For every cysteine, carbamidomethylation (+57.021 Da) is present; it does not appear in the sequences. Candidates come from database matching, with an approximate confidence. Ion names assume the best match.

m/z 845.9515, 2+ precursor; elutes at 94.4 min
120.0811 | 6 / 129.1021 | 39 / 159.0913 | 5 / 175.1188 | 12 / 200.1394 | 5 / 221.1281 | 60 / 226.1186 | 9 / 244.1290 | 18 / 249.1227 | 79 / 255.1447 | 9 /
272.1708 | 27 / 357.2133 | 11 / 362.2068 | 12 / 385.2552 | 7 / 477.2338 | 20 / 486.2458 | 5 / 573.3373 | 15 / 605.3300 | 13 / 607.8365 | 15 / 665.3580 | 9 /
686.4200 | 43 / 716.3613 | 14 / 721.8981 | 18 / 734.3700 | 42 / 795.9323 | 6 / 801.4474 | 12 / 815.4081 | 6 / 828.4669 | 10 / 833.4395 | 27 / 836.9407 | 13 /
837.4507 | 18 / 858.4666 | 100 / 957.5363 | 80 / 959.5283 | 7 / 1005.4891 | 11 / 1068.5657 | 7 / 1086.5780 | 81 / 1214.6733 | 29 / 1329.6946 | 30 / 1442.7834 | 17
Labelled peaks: [(858.4666, "y8"), (1086.5780, "y10"), (957.5363, "y9"), (249.1227, "b2"), (221.1281, "a2"), (686.4200, "y6"), (734.3700, "b6"), (1329.6946, "y12"), (1214.6733, "y11"), (272.1708, "y2"), (833.4395, "b7"), (477.2338, "b4"), (244.1290, "int(DK)"), (721.8981, "y13++"), (1442.7834, "y13"), (573.3373, "y5"), (607.8365, "y11++"), (716.3613, "b6-H2O"), (605.3300, "b5"), (836.9407, "precursor-H2O++"), (175.1188, "y1"), (362.2068, "b3"), (801.4474, "y7"), (357.2133, "int(LDK)"), (1005.4891, "b9"), (255.1447, "y2-NH3"), (665.3580, "y12++"), (385.2552, "y3"), (1068.5657, "y10-H2O"), (120.0811, "imm F")]
Sequence: TFLDKEVGDLSTLPR
Reliability: 99%
Theoretical neutral mass: 1689.8938 Da | Share of listed intensity explained: 88% | Precursor neutral mass: 1689.888 Da | Order not shown by the fragments: T1-F2, S11-T12

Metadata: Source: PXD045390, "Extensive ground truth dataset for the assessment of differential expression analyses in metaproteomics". Proteins were digested with trypsin. Which instrument and fragmentation? Orbitrap Exploris 480 and HCD.